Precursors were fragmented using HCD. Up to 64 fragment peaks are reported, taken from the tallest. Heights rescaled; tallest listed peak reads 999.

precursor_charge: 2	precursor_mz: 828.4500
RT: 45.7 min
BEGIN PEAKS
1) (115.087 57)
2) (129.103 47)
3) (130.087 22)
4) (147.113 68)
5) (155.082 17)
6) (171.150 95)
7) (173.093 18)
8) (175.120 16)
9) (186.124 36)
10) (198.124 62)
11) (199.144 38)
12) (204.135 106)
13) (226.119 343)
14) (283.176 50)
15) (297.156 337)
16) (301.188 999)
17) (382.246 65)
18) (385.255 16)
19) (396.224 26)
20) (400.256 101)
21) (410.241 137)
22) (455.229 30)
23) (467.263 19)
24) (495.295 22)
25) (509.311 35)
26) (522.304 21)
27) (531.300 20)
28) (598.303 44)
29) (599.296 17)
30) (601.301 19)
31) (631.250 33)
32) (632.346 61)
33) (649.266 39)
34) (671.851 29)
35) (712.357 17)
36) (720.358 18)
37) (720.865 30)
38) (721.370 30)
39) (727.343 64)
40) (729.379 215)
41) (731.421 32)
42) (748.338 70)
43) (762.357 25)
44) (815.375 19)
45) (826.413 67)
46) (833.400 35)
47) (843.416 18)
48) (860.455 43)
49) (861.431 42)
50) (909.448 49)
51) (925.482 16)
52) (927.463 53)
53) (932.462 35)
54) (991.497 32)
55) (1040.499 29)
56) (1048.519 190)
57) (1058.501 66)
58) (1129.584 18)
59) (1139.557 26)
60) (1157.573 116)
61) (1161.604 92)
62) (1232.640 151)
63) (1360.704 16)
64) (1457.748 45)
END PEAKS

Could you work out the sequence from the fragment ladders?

The precursor is at m/z 828.4500, its charge is 2+, and its neutral mass is 1654.885 Da.

The y-ion series, read from the C-terminus, with a start of 19.018 (water plus a proton):
y1 147.113: +128.095 = K
y2 204.135: +57.022 = G
y3 301.188: +97.053 = P
y4 400.256: +99.068 = V
y5 531.300: +131.044 = M
y6 632.346: +101.046 = T
y8 860.455: +228.109 = a gap consistent with D + L/I, or E + V, or M + P
y9 991.497: +131.042 = M
y10 1048.519: +57.022 = G
y11 1161.604: +113.085 = L/I
y12 1232.640: +71.036 = A
y13 1360.704: +128.064 = Q
y14 1457.748: +97.044 = P
Taking the last y ion from MH+ leaves 198.14 = perhaps V + V

b ions: N-terminus first, starting mass one proton (1.007):
b2 199.144: +198.137 = perhaps V + V
b? 495.295: +296.151 = a gap that this step does not resolve
b? 925.482: +430.187 = a gap that this step does not resolve

Across the two ladders, b 925.482 to the complement of y 860.455: 129.04 = E
Across the two ladders, b 925.482 to the complement of y 632.346: 99.07 = V

What the steps support is (198.137 Da)PQALGMEVTMVPGK; they leave the rest open. L stands for leucine or isoleucine, which have the same mass.

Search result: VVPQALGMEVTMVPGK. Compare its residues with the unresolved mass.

Gap 198.137 -> VV (198.137)
Whole peptide: calculated 1654.879 Da, measured 1654.885.

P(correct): 99%
Peak assignments:
301.188	y3+
226.119	internal-PQ
297.156	internal-PQA
729.379	y14++
1048.519	y10+
1232.640	y12+
410.241	internal-PQAL
204.135	y2+
400.256	y4+
171.150	a2+
1161.604	y11+
147.113	y1+
382.246	y4-H2O+
198.124	internal-PQ-CO
632.346	y6+
283.176	y3-H2O+
129.103	y1-H2O+
1457.748	y14+
598.303	internal-PQALGM
860.455	y8+
199.144	b2+
186.124	y2-H2O+
991.497	y9+
721.370	y14-NH3++ isotope
720.865	y14-NH3++
671.851	y13-H2O++
396.224	internal-VPQA
495.295	b5+
130.087	y1-NH3+
531.300	y5+
467.263	internal-PQALG
155.082	internal-PG
925.482	b9+
1360.704	y13+